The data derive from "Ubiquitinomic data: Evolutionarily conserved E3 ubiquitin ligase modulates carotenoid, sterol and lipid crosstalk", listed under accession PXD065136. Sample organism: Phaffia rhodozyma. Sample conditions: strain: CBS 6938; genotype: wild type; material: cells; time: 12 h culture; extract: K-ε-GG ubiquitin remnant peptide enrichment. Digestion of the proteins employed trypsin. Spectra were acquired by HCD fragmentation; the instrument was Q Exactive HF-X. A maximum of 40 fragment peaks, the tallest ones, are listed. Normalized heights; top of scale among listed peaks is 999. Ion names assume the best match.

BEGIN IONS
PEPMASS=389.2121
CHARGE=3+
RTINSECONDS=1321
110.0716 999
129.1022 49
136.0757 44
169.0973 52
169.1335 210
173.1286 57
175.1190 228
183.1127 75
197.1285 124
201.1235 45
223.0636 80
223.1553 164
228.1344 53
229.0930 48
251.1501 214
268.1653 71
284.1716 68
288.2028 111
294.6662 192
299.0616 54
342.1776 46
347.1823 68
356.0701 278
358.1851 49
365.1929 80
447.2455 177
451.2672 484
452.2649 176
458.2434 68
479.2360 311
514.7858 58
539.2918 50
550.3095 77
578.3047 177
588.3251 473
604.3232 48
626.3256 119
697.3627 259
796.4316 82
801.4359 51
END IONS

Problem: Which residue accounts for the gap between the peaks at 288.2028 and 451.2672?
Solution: A gap of 163.0644 fits tyrosine (Y), residue mass 163.0633.

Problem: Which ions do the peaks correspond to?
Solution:
y1 +R 175.1190
y2 +L 288.2028
y3 +Y 451.2672
y4 +H 588.3251
y4 2+ 294.6662
y6 +NV 801.4359
y7 2+ +N 458.2434
y8 2+ +L 514.7858
b2 +HL 251.1501
b3 +N 365.1929
b4 +N 479.2360
b5 +V 578.3047
b6 2+ +H 358.1851
b3-H2O 347.1823
a2 223.1553
a5 550.3095
int. LN 228.1344
int. NN 229.0930
int. LNN 342.1776
immonium H 110.0716
immonium Y 136.0757

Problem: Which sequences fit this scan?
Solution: HLNNVHYLR
Conf.: 99%

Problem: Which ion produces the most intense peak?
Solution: m/z 110.0716 is assigned as immonium H, that is, the immonium ion of histidine.

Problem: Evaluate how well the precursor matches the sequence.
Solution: -0.6 ppm, based on a calculated m/z of 389.2124.

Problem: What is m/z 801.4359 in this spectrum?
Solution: Ion: y6. m/z: 801.4359. Corresponds to the last 6 residues (NVHYLR), charge 1+.